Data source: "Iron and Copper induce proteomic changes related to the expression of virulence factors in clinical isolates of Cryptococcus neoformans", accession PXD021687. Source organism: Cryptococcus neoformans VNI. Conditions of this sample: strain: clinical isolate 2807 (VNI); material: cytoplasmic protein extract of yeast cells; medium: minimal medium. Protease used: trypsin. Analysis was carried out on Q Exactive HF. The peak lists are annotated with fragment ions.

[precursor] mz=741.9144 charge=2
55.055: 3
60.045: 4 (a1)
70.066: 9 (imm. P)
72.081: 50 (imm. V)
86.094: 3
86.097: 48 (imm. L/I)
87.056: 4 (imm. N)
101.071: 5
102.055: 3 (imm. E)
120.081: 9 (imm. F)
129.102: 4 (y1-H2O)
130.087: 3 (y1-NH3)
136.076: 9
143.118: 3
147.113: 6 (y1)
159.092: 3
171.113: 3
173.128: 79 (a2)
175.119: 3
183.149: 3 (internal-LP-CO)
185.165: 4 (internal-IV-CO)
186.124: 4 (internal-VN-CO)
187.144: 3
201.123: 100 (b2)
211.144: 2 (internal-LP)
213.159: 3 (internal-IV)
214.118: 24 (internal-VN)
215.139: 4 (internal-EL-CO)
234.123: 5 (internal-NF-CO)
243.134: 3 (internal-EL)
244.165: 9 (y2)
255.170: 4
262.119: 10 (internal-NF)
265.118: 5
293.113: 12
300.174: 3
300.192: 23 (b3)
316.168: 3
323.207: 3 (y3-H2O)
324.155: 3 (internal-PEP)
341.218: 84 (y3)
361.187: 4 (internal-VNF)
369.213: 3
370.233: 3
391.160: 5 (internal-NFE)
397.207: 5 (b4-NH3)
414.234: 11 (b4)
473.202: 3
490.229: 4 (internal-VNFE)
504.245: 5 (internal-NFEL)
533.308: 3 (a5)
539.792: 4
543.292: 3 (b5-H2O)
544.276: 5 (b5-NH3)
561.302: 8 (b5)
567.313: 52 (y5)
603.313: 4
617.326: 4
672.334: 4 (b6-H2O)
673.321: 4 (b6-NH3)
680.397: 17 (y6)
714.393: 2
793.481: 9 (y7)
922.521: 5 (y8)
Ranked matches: {"SIVNFELLPEPPK": 0.99}
Elemental formula: C70H111N15O20 | Calculated mass: 1481.8130 Da | Explained intensity: 88% | Backbone bonds with an ion: 10 of 12 | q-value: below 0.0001 | Source protein: Glutamate synthase [NADH] (CNAG_04862, J9VXJ9) | Position in protein: 1913-1925 | Neutral mass: 1481.814 Da | Residues whose order the peaks leave open: S1-I2, P9-E10